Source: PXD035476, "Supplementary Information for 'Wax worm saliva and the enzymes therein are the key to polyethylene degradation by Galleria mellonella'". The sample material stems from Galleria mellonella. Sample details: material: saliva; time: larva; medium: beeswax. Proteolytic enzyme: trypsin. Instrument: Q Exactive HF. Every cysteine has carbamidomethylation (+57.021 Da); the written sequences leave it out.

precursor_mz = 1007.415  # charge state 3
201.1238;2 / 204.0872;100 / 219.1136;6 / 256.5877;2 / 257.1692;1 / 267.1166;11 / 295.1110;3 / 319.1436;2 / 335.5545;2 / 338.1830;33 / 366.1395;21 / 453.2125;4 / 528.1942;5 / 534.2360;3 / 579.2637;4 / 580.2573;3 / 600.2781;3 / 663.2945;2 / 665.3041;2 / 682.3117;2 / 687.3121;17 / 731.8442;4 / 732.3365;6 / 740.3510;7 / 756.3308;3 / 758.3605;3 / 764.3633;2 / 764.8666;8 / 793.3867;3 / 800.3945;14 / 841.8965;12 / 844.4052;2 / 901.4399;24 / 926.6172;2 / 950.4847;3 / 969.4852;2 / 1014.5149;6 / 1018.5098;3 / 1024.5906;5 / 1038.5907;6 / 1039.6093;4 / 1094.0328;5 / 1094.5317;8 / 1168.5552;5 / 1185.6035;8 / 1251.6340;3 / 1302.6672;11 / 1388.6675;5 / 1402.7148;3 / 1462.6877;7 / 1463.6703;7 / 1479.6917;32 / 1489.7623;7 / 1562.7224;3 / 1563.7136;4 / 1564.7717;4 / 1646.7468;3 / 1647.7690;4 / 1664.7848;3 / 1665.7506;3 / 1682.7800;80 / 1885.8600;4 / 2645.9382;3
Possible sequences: {"YMGN(HexNAc2Hex7)LTLSFDYR": 0.90}
Mods: an N-glycan of composition HexNAc2Hex7 on N4 | Bonds covered: 8 of 11 | Precursor neutral mass: 3019.223 Da | Residues the ladder does not order: Y1-M2, G3-N4, Y11-R12
Assignments: 201.1238 (int LS); 204.0872 (oxonium HexNAc); 267.1166 (a2); 295.1110 (b2); 338.1830 (y2); 366.1395 (oxonium HexHexNAc); 453.2125 (y3); 528.1942 (oxonium Hex2HexNAc); 579.2637 (b5); 600.2781 (y4); 687.3121 (y5); 740.3510 (Y0^2+); 793.3867 (b7); 800.3945 (y6); 841.8965 (Y1^2+); 901.4399 (y7); 1014.5149 (y8); 1168.5552 (y10-NH3); 1185.6035 (y10); 1479.6917 (Y0); 1682.7800 (Y1); 1885.8600 (Y2)